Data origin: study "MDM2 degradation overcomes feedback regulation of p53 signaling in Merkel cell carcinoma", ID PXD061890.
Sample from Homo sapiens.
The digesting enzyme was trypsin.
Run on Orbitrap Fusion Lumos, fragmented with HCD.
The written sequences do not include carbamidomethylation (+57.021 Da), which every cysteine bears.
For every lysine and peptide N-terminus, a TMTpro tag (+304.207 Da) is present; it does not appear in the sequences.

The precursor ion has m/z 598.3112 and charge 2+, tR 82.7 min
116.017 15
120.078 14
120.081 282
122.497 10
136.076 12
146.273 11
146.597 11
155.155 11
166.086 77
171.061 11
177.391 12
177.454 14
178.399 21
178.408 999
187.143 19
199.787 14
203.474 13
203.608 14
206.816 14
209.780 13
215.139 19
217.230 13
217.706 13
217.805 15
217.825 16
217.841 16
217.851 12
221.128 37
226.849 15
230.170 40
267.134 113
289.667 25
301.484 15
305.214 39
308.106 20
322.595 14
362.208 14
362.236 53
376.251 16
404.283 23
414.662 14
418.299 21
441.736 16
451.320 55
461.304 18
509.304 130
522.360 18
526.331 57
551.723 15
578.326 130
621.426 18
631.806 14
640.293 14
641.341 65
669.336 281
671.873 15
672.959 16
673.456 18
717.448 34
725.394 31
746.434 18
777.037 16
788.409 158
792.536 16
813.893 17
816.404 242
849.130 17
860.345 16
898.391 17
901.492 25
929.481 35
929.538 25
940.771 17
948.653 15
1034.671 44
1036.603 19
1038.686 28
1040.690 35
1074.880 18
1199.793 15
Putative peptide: GFCFITF
Estimated probability: 0.98
Modifications: only the fixed ones; Molecular formula: C52[13C]7H83N9[15N]2O13S; Theoretical neutral mass: 1194.6068 Da; Mass error: +0.9 ppm; Share of listed intensity explained: 39%; Bond coverage: 6 of 6; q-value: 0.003; Source protein: Heterogeneous nuclear ribonucleoprotein D0 (HNRNPD, Q14103); Position in protein: 224-230; Specificity: one end was not made by the enzyme; Order not shown by the fragments: none
Peak annotations: 120.081 is F immonium, 166.086 is y1, 267.134 is y2, 305.214 is tag ion, 362.208 is y3-18, 362.236 is b1, 509.304 is b2, 641.341 is a3, 669.336 is b3, 788.409 is a4, 816.404 is b4, 901.492 is a5, 929.481 is b5